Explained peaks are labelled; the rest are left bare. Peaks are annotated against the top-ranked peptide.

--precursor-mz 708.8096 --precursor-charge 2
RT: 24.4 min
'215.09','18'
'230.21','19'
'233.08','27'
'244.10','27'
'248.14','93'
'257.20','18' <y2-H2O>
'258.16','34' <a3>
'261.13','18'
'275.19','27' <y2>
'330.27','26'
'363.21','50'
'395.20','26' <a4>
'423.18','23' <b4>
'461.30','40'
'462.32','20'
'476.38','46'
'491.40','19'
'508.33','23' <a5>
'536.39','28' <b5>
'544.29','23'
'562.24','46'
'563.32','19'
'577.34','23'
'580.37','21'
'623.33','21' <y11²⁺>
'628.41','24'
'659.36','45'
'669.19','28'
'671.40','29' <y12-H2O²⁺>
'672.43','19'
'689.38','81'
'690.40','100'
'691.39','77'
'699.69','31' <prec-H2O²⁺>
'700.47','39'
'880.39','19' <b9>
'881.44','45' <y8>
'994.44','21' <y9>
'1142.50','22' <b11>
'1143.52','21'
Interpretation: GNNHLGGDDFDQK
Probability: 85%
Mods: none
Elemental formula: C58H85N19O23
Precursor error: -1.4 ppm

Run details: The enzyme used for digestion was trypsin. Tandem mass spectra were obtained on Orbitrap Fusion Lumos by means of HCD fragmentation. MS2 resolution: low (0.5 m/z tolerance).